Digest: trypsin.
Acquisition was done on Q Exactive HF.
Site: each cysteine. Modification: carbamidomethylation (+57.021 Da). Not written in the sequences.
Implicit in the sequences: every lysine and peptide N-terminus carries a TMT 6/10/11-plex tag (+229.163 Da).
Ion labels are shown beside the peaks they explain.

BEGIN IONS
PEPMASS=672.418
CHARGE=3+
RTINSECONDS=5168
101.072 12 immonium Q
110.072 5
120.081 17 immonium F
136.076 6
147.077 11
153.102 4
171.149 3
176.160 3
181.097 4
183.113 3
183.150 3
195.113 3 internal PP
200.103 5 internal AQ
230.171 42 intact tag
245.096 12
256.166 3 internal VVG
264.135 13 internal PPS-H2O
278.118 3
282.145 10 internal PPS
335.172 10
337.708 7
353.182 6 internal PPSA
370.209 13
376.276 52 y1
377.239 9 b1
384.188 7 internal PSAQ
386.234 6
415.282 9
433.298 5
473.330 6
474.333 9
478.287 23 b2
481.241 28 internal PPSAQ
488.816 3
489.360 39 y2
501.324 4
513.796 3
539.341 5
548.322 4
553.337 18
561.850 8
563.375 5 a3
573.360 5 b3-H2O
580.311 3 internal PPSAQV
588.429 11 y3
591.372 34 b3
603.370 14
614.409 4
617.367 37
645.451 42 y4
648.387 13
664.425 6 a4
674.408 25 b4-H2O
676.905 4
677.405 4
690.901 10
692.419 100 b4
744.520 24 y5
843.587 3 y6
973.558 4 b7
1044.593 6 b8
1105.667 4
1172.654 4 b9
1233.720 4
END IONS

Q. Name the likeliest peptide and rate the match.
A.
  FTITPPSAQVVGVLK, very strong

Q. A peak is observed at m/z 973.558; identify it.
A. For m/z 973.558, the assignment is b7: the first 7 residues (FTITPPS), charge 1+.